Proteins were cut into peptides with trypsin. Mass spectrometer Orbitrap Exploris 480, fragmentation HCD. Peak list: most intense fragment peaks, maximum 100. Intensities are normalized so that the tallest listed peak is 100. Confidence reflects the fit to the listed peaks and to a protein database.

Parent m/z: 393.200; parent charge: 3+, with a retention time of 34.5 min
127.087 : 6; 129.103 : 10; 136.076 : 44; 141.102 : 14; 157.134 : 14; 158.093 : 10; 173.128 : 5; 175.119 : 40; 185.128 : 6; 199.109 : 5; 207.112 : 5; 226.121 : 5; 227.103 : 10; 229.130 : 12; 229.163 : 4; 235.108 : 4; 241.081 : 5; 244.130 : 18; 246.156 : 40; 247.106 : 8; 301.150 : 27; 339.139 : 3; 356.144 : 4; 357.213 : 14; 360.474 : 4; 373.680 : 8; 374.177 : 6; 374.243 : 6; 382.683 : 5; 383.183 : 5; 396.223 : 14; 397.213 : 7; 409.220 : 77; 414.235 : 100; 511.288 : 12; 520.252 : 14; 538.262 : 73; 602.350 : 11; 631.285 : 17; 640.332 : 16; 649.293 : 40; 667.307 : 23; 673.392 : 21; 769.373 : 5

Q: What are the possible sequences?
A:
1. KDLGPEEYAR [0.99]

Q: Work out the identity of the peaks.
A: b4 at 414.235 | y3 at 409.220 | y4 at 538.262 | Y immonium at 136.076 | y1 at 175.119 | y2 at 246.156 | y5-H2O at 649.293 | y5 at 667.307 | b2 at 244.130 | b6 at 640.332 | y4-H2O at 520.252 | b4-H2O at 396.223 | b3 at 357.213 | y2-NH3 at 229.130 | b5 at 511.288 | b2-NH3 at 227.103 | y1-NH3 at 158.093 | y6-H2O²⁺ at 373.680 | b4-NH3 at 397.213 | b4-NH3²⁺ at 199.109 | b2-H2O at 226.121 | b7 at 769.373 | int YA-CO at 207.112 | y6²⁺ at 382.683 | int YA at 235.108 | int PEE at 356.144

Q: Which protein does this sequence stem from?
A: Cytosolic-abundant heat soluble protein 3 (CAHS3, J7M3T1, Ramazzottius varieornatus), residues 152 to 161 (other genes whose proteins hold it: 1).